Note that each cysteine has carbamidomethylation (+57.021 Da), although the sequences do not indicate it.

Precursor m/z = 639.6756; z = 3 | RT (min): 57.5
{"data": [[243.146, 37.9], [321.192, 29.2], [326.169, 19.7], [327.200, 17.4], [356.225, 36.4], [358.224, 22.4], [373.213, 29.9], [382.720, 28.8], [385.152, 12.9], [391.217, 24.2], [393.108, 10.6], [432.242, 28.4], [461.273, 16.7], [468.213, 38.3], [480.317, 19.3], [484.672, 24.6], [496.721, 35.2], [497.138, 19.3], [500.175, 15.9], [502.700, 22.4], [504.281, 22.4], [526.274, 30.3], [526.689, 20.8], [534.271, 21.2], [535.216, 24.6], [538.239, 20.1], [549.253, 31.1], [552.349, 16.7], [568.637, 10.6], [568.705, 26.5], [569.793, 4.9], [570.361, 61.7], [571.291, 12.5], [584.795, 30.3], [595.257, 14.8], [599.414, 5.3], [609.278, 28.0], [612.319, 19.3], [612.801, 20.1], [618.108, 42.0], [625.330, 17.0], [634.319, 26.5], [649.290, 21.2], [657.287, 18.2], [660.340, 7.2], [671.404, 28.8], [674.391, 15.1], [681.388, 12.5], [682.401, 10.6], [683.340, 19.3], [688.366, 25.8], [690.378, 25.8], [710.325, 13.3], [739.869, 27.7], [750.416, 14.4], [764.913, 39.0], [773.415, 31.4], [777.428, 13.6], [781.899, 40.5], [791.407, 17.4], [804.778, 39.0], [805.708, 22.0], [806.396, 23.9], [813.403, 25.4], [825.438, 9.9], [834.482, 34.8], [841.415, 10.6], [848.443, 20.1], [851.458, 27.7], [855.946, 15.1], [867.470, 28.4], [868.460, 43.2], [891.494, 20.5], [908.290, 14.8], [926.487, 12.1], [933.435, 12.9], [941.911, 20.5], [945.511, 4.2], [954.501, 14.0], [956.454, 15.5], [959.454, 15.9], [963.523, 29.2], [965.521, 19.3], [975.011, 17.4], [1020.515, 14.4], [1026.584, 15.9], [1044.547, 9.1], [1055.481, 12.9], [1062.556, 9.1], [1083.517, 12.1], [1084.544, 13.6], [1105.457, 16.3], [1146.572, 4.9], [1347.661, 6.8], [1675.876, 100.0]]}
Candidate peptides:
1. NKLPLDWSEYTPTKPK (prob. 99%)
Modified residues: none
Formula: C89H137N21O26
Calculated monoisotopic mass: 1916.0044 Da
Precursor mass error: +0.3 ppm
Backbone bonds with an ion: 8 of 15
Protein match: Methionine synthase (SAMN05444388_101425, A0A1M5GI80)
Location: 579-594
Observed mass: 1916.005 Da
Residues whose order the peaks leave open: N1-K2, P4-D6, P12-K16
Matched peaks: 243.146 -> b2 | 327.200 -> y6-H2O(2+) | 356.225 -> b3 | 552.349 -> y5-H2O | 570.361 -> y5 | 671.404 -> y6 | 681.388 -> b6 | 834.482 -> y7 | 867.470 -> b7 | 945.511 -> y8-H2O | 954.501 -> b8 | 963.523 -> y8 | 1347.661 -> b11

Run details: The sample was obtained from Flavobacterium johnsoniae. Recorded for this sample: medium: CYE medium. Proteins were cut into peptides with trypsin. Data were collected on timsTOF Pro.